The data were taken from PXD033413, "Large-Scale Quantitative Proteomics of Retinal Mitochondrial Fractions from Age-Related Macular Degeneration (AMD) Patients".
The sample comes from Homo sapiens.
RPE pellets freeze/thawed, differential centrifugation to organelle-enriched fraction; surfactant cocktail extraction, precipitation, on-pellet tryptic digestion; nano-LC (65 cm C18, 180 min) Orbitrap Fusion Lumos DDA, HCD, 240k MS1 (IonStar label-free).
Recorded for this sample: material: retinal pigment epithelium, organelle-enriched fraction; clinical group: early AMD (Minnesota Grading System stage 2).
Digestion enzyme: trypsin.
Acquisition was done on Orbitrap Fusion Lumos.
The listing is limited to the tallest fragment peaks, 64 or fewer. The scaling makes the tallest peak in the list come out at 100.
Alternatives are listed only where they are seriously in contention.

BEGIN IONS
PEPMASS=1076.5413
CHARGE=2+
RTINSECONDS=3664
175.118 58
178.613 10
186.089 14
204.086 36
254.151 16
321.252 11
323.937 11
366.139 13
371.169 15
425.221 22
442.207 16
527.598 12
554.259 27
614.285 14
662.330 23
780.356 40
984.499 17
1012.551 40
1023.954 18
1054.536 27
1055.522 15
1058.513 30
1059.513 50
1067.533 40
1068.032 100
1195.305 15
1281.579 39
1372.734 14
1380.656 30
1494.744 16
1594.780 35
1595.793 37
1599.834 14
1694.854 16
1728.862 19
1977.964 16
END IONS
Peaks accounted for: y(1) 175.12 | b(2) 186.09 | b(4) 371.17 | y(3) 425.22 | b(5) 442.21 | y(4) 554.26 | y(9)²⁺ 614.29 | y(6) 780.36 | precursor-H2O²⁺ 1067.53 | precursor-NH3²⁺ 1068.03 | y(10)-NH3 1281.58 | b(13) 1372.73 | y(11)-NH3 1380.66 | y(13)-NH3 1594.78 | y(13)-NH3+i 1595.79 | b(18) 1977.96
Hits:
1. NAGQAVTIVAQYRPEEYSR [high, 90%]
Precursor mass error: -1.3 ppm
Cleavages seen: 8 of 18
Organism: Homo sapiens
Precursor neutral mass: 2151.068 Da